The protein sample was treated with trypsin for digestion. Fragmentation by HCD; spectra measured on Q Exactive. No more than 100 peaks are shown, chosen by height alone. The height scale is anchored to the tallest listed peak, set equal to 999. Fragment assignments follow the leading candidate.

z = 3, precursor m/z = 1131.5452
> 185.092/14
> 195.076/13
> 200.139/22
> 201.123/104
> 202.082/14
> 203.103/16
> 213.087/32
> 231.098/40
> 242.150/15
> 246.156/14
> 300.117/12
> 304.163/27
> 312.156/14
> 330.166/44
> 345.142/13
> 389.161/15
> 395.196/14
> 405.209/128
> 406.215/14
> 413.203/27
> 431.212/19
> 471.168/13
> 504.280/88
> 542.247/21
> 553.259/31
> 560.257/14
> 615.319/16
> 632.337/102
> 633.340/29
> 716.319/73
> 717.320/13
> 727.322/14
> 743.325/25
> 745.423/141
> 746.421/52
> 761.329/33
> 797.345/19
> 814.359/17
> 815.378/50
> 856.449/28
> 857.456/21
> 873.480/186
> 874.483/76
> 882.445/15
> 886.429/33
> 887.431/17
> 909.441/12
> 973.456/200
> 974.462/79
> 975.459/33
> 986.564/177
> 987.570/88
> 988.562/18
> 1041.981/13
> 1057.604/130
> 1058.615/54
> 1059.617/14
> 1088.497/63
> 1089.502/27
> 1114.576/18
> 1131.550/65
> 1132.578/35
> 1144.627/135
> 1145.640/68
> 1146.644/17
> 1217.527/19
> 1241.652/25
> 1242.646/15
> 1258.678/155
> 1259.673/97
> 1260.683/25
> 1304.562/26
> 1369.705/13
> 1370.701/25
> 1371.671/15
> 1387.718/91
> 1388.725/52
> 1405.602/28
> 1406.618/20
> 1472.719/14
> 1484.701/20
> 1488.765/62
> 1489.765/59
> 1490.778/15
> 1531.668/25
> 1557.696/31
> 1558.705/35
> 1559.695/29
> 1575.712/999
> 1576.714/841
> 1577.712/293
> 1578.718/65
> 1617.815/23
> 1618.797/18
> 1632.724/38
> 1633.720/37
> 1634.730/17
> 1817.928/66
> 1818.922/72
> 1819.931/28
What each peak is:
246.156 y(2)+
389.161 y(3)-NH3+
553.259 y(4)+
716.319 y(5)+
717.320 y(5)+ iso1
815.378 y(6)+
886.429 y(7)+
887.431 y(7)+ iso1
973.456 y(8)+
974.462 y(8)+ iso1
975.459 y(8)+ iso2
1088.497 y(9)+
1089.502 y(9)+ iso1
1217.527 y(10)+
1304.562 y(11)+
1405.602 y(12)+
1484.701 b(28)-H2O++
Sequence: ATLTAEKSSSTAYM(ox)QLSSLTSEDSAVYFC(cam)AR picked at isotope +1
Match confidence: strong, 85%
Close rivals: anything else (very weak, 15%)
Modified residues: oxidation on M14 and carbamidomethylation on C29
Formula: C143H227N37O54S2
Calculated mass: 3390.5596 Da
Bond coverage: 10 of 30
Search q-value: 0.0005
Order not fixed by the main ion series: A1-L19, F28-C29, A30-R31